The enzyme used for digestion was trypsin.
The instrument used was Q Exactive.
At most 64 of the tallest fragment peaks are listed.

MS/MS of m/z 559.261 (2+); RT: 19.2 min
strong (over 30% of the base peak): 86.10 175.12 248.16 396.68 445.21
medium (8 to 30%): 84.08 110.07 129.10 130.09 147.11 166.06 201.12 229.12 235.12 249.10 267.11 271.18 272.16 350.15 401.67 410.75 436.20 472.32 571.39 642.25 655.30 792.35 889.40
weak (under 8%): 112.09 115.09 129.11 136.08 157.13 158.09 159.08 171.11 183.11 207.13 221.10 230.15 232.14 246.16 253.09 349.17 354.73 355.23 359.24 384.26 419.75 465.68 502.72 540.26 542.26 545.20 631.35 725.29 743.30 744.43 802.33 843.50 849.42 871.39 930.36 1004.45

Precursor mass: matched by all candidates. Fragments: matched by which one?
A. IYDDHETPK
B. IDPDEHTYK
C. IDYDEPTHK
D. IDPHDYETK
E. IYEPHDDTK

D.

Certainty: 99%
Fragment matches:
- y7²⁺, 445.21
- y6²⁺, 396.68
- Imm-L/I, 86.10
- y2, 248.16
- int(PH), 235.12
- y5, 655.30
- y1-H2O, 129.10
- y7, 889.40
- y1, 147.11
- y6, 792.35
- int(PHDYE), 642.25
- a2, 201.12
- Imm-H, 110.07
- int(DPH), 350.15
- y7-H2O²⁺, 436.20
- b2, 229.12
- Imm-K-NH3, 84.08
- y1-NH3, 130.09
- y4, 540.26
- y2-H2O, 230.15
- int(HDYE), 545.20
- y8²⁺, 502.72
- int(PH-CO), 207.13
- int(PHDYET), 743.30
- int(HD), 253.09
- Imm-Y, 136.08
- y7-H2O, 871.39